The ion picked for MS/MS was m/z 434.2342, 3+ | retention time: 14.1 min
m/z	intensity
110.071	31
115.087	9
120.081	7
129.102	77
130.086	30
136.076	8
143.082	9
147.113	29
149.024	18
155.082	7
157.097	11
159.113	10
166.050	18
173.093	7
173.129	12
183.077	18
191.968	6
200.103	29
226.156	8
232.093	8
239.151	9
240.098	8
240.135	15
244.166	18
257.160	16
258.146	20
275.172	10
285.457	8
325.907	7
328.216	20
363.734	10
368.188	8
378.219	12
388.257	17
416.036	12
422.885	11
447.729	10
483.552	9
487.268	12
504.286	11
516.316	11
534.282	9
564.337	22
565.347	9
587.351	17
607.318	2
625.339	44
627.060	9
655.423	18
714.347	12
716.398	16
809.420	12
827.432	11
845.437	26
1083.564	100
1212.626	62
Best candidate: AQQKEEAQLQK
Est. probability: 0.99
Could also be: none found
Modifications: none | Molecular formula: C54H93N17O20 | Calculated monoisotopic mass: 1299.6783 Da | Share of listed intensity explained: 42% | Bonds covered: 9 of 10 | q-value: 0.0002 | Order taken from the database: A1-Q2
Peak annotations:
m/z 129.102: y1-H2O
m/z 1212.626: y10-NH3
m/z 130.086: y1-NH3
m/z 147.113: y1
m/z 200.103: b2
m/z 845.437: y7
m/z 258.146: y2-NH3
m/z 183.077: b2-NH3
m/z 587.351: y5
m/z 388.257: y3
m/z 257.160: y2-H2O
m/z 716.398: y6
m/z 714.347: b6
m/z 487.268: y8^2
m/z 516.316: y4
m/z 827.432: y7-H2O
m/z 275.172: y2

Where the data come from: Organism(s): Homo sapiens. Sample conditions: material: primary tumor tissue (colon); clinical group: colorectal adenocarcinoma; extract: HLA class I peptides (W6/32 immunoprecipitation). Prep note: protease digestion skipped. Note that the instrument was Orbitrap Ascend.